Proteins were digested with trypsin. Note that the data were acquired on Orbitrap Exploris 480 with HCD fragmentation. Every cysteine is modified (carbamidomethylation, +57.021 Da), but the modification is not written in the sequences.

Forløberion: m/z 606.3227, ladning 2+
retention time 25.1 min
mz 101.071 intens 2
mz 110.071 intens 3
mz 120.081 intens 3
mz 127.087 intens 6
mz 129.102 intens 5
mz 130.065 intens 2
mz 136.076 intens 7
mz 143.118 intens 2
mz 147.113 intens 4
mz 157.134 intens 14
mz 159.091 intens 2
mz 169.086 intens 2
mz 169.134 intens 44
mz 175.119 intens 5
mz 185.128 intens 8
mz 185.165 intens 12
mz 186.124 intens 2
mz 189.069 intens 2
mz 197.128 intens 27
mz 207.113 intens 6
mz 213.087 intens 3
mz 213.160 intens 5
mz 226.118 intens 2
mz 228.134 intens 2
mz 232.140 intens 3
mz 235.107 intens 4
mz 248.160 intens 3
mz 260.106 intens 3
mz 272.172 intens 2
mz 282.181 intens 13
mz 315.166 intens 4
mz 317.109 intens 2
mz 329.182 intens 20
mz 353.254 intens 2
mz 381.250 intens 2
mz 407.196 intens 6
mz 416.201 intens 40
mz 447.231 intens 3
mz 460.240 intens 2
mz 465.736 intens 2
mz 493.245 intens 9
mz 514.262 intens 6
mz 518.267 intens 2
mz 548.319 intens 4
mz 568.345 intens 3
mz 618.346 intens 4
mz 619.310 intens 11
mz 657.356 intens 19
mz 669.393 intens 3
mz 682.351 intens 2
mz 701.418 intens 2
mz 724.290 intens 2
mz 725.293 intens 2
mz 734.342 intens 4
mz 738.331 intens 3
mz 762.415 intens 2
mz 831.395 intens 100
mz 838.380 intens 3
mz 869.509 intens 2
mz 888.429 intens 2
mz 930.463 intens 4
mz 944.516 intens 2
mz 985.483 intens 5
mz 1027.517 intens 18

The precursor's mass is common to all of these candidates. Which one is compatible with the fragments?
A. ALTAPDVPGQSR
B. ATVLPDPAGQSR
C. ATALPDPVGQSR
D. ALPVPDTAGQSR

ALPVPDTAGQSR, candidate D.

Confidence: high
Labelled peaks: 175.119 (y1), 447.231 (y4), 518.267 (y5), 619.310 (y6), 734.342 (y7), 831.395 (y8), 416.201 (y8(2+)), 930.463 (y9), 465.736 (y9(2+)), 1027.517 (y10), 514.262 (y10(2+)), 185.128 (b2), 282.181 (b3), 381.250 (b4), 407.196 (y8-H2O(2+)), 157.134 (a2), 353.254 (a4), 169.134 (int(PV-CO)), 197.128 (int(PV)), 213.087 (int(PD)), 101.071 (imm. Q)